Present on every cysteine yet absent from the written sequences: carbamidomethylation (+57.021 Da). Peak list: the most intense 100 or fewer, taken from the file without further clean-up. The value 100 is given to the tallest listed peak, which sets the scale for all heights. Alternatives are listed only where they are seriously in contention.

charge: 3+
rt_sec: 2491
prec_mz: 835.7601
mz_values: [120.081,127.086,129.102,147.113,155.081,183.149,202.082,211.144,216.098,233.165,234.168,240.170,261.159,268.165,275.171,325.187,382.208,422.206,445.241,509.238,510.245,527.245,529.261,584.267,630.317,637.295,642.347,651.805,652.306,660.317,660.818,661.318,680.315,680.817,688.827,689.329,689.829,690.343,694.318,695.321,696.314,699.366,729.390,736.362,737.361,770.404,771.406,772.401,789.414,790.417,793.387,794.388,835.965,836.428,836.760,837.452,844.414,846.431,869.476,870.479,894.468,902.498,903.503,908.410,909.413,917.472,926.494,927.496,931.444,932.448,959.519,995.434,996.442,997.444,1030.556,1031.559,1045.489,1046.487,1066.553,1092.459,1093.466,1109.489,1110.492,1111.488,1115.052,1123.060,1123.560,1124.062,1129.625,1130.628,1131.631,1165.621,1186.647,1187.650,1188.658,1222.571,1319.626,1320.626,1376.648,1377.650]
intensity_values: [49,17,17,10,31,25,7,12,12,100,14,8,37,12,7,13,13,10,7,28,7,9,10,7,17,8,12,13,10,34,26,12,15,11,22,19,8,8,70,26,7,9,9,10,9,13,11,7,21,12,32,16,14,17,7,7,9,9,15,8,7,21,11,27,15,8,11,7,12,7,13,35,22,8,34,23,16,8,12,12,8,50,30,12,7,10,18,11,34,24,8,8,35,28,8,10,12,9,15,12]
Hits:
- FIADDKVLGAVGPLNSDVGQSM[Oxidation]QK, high, 99%
Mods: oxidation on M22
Calculated monoisotopic mass: 2504.2581 Da
Error: +0.2 ppm
Bonds covered: 18 of 23
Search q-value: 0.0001
Protein match: Branched-chain amino acid ABC transporter substrate-binding protein (C0Q91_25565, A0A2A2UM29)
Taxon: Streptomyces albidoflavus
Measured neutral mass: 2504.258 Da
Fragment annotation: 120.081 (immonium F) | 127.086 (int(GP-CO)) | 129.102 (y1-H2O) | 147.113 (y1) | 155.081 (int(GP)) | 183.149 (int(PL-CO)) | 202.082 (int(NS)) | 211.144 (int(PL)) | 216.098 (int(QS)) | 233.165 (a2) | 234.168 (a2 iso1) | 261.159 (b2) | 268.165 (int(GPL)) | 275.171 (y2) | 325.187 (int(PLN)) | 382.208 (int(GPLN)) | 422.206 (y3) | 445.241 (y4-CH4SO) | 509.238 (y4) | 510.245 (y4 iso1) | 527.245 (int(PLNSD)) | 630.317 (y6-CH4SO) | 637.295 (y5) | 642.347 (b13++) | 651.805 (y12-NH3++) | 652.306 (y12-NH3++ iso1) | 660.317 (y12++) | 660.818 (y12++ iso1) | 661.318 (y12++ iso2) | 680.315 (y13-NH3++) | 680.817 (y13-NH3++ iso1) | 688.827 (y13++) | 689.329 (y13++ iso1) | 689.829 (y13++ iso2) | 690.343 (b6) | 694.318 (y6) | 695.321 (y6 iso1) | 729.390 (y7-CH4SO) | 789.414 (b7) | 790.417 (b7 iso1) | 793.387 (y7) | 794.388 (y7 iso1) | 844.414 (y8-CH4SO) | 902.498 (b8) | 903.503 (b8 iso1) | 908.410 (y8) | 909.413 (y8 iso1) | 931.444 (y9-CH4SO) | 932.448 (y9-CH4SO iso1) | 959.519 (b9) | 1030.556 (b10) | 1031.559 (b10 iso1) | 1045.489 (y10-CH4SO) | 1046.487 (y10-CH4SO iso1) | 1092.459 (y10-NH3) | 1093.466 (y10-NH3 iso1) | 1109.489 (y10) | 1110.492 (y10 iso1) | 1111.488 (y10 iso2) | 1123.060 (y22++) | 1123.560 (y22++ iso1) | 1124.062 (y22++ iso2) | 1129.625 (b11) | 1130.628 (b11 iso1) | 1131.631 (b11 iso2) | 1186.647 (b12) | 1187.650 (b12 iso1) | 1188.658 (b12 iso2) | 1222.571 (y11) | 1319.626 (y12) | 1320.626 (y12 iso1) | 1376.648 (y13) | 1377.650 (y13 iso1)

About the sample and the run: Peptides were produced with trypsin as the protease. Mass spectrometer Orbitrap Exploris 480, fragmentation HCD.